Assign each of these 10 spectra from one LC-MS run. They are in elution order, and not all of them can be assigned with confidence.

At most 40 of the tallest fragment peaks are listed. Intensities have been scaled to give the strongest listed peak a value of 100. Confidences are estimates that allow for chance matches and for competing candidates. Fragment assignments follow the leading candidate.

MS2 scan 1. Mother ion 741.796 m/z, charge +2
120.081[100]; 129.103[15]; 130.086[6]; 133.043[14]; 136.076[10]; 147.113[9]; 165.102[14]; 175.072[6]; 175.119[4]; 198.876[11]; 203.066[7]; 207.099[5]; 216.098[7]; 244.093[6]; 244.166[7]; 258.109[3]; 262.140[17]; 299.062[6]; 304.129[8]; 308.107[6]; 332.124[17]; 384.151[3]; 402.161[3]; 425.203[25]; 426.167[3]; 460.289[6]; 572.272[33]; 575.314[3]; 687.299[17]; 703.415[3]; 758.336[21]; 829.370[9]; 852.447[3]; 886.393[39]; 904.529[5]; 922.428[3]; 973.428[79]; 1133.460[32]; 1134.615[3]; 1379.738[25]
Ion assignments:
y(1) +K 147.113
y(2) +D 262.140
y(3) +Y 425.203
y(4) +F 572.272
y(5) +D 687.299
y(6) +A 758.336
y(7) +A 829.370
y(8) +G 886.393
y(9) +S 973.428
y(10) +C(cam) 1133.460
b(2) +DS 203.066
y(1)-H2O 129.103
y(1)-NH3 130.086
b(3)-H2O 332.124
a(2) 175.072
int SGA 216.098
int AAD 258.109
int FC(cam) 308.107
int DFY 426.167
immonium F 120.081
immonium C(cam) 133.043
immonium Y 136.076
Top hit: DSFC(cam)SGAADFYDK (prob. 0.99)

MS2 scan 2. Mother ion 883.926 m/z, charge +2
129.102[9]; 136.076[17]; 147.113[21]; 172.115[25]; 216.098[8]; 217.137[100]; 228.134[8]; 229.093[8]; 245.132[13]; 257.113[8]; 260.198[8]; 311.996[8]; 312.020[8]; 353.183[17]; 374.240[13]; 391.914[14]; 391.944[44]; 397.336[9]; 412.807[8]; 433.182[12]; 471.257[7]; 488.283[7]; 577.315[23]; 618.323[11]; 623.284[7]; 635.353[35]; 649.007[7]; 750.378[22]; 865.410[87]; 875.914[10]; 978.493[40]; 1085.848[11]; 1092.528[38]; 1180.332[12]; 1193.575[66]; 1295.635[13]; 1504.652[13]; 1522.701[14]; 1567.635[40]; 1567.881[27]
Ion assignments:
y(1) +K 147.113
y(2) +L 260.198
y(3) +N 374.240
y(4) +N 488.283
y(5) +F 635.353
y(6) +D 750.378
y(7) +N(deam) 865.410
y(8) +L 978.493
y(9) +N 1092.528
y(10) +T 1193.575
y(14) 1522.701
b(2) +MI 245.132
y(1)-H2O 129.102
y(4)-NH3 471.257
y(5)-NH3 618.323
a(2) 217.137
int NT 216.098
int NL 228.134
int NN 229.093
Top hit: MIGGNTTNLN(deam)DFNNLK (prob. 0.99)

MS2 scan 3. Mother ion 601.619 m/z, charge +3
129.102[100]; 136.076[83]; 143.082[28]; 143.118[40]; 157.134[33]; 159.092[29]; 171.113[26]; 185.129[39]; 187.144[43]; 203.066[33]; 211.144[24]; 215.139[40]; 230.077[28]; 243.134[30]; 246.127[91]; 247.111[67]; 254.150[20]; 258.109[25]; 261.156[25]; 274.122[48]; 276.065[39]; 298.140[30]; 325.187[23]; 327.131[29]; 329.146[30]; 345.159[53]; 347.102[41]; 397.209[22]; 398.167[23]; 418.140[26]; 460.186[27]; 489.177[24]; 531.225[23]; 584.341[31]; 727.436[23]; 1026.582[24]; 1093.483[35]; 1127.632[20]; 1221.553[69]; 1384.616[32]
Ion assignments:
y(3) +GGK 261.156
y(12) 1221.553
y(13) +Y 1384.616
b(2) +LA 185.129
y(1)-H2O 129.102
a(2) 157.134
immonium Y 136.076
Top hit: LAAYYGAGYLAENYGGK and a sodium ion in place of a proton (+21.982 Da), position not fixed by the fragments (prob. 0.40)

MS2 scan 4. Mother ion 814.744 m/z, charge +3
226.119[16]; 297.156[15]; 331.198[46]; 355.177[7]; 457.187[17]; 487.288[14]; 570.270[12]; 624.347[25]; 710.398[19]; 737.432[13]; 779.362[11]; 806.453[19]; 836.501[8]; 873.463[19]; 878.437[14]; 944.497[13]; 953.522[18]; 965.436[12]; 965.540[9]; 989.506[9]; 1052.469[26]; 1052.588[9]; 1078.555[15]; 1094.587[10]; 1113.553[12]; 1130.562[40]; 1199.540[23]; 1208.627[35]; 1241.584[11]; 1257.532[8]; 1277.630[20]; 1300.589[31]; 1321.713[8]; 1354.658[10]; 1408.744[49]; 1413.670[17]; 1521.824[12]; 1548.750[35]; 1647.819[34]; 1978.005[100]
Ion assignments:
y(7) 806.453
y(8) +F 953.522
y(9) +V 1052.588
b(11)-H2O 1257.532
Top hit: QC(cam)SDIC(cam)LNVNALVFPQHPSLK via the M+2 peak (prob. 0.60)

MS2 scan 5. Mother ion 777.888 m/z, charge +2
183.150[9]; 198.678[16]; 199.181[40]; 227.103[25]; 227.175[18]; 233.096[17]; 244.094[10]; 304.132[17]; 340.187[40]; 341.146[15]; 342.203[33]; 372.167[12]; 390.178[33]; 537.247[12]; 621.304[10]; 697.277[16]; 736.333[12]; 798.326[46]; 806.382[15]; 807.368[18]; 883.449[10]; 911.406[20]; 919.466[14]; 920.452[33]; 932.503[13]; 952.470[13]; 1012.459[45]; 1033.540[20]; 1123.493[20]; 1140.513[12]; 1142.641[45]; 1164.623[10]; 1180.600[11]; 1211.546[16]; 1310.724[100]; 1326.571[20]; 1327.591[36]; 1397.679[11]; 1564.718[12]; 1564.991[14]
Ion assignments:
y(7) 621.304
y(8) +N(deam) 736.333
y(9) +A 807.368
y(10) +I 920.452
y(11) +I 1033.540
y(12) +F 1180.600
b(2) +TM 233.096
b(3) +A 304.132
Top hit: TMAAFIIAN(deam)GAASMGK (prob. 0.98)

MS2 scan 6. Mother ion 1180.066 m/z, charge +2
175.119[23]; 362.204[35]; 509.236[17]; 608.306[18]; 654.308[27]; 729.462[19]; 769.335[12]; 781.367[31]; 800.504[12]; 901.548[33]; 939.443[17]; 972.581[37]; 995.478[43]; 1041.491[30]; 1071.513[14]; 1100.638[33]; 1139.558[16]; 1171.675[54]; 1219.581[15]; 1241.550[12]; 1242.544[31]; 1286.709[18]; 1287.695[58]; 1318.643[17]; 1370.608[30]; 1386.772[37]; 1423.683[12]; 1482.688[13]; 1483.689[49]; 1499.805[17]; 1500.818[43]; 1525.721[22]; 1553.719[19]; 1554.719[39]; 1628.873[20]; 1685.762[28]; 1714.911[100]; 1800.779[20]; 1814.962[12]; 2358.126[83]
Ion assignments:
y(3) +SQK 362.204
y(5) +YE 654.308
y(6) +D 769.335
y(8) +GI 939.443
y(10) +VT 1139.558
y(12) +HF 1423.683
b(10) 1071.513
Top hit: GIDGTELFTHFVTGIDYESQK via the M+2 peak (prob. 0.90)

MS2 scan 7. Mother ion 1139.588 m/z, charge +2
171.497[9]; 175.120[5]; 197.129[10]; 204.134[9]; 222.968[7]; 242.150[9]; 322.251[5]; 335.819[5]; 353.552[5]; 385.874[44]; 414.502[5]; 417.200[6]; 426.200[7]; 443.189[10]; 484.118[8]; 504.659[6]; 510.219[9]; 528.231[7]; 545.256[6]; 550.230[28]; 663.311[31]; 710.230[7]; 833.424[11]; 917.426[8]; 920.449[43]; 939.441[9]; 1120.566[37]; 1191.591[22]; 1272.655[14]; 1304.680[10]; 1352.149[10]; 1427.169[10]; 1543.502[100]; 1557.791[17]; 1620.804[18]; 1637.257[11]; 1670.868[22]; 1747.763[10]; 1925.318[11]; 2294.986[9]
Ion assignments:
y(5) 550.230
y(6) +I 663.311
y(8) +GI 833.424
y(9) +S 920.449
y(11) +TV 1120.566
y(12) +A 1191.591
y(13) +L 1304.680
y(16) +TNT 1620.804
b(2) +QI 242.150
b(5) +SDT 545.256
b(4)-H2O 426.200
b(5)-NH3 528.231
int ISDT 417.200
Top hit: QISDTITNTLATVSGIIC(cam)DGAK (prob. 0.90)

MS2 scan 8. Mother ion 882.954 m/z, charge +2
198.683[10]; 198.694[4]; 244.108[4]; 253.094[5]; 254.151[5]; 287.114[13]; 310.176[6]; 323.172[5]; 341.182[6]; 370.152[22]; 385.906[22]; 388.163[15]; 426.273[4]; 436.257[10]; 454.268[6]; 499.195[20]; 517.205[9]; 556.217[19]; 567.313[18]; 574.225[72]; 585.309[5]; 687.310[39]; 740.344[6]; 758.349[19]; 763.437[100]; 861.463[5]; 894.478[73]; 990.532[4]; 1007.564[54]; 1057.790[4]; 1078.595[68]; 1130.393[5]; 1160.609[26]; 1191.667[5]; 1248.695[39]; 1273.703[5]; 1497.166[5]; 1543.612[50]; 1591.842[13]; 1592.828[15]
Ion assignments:
y(2) +YK 310.176
y(5) +GSI 567.313
y(7) +PV 763.437
y(8) +M 894.478
y(9) +L 1007.564
y(10) +A 1078.595
y(12) +GL 1248.695
b(2) +(carb)-GW 287.114
b(3) +T 388.163
b(4) +E 517.205
b(5) +G 574.225
b(6) +L 687.310
b(7) +A 758.349
y(9)-NH3 990.532
b(3)-H2O 370.152
b(4)-H2O 499.195
b(5)-H2O 556.217
b(7)-H2O 740.344
int PVG 254.151
int PVGS 341.182
int PVGSI 454.268
Top hit: (carb)-GWTEGLALMPVGSIYK (prob. 0.85)

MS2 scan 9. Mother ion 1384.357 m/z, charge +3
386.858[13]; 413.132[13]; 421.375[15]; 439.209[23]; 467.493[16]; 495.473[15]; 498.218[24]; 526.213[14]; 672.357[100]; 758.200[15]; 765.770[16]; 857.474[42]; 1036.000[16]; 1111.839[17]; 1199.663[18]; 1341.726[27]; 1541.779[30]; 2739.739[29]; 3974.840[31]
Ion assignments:
y(6) 672.357
y(8) +GK 857.474
y(12) 1341.726
b(4)-H2O 413.132
b(5)-H2O 526.213
Top hit: EEN(deam)GIIQEASFLGTGC(cam)AISTASTNMLIELIEGKPVEEAK (prob. 0.55)

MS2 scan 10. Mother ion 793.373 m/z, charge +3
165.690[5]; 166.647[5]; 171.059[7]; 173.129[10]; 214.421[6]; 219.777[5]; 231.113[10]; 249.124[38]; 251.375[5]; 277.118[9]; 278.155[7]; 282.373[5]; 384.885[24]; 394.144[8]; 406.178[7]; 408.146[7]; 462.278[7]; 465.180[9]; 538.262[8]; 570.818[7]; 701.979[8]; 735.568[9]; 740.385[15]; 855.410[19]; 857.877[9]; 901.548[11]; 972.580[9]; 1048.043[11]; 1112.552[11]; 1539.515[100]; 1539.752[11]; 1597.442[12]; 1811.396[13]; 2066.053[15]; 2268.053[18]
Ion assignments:
y(2) +MK 278.155
y(4) +AI 462.278
y(6) +MF 740.385
y(7) +D 855.410
y(10) +GSL 1112.552
b(2) +EF 277.118
b(3)-H2O 406.178
a(2) 249.124
int DMF 394.144
int DMFA 465.180
Top hit: EFFESAHLSSEGSLDMFAIMK via the M+2 peak (prob. 0.90)

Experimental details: Proteins were proteolysed with trypsin. Instrument for these spectra: Q Exactive.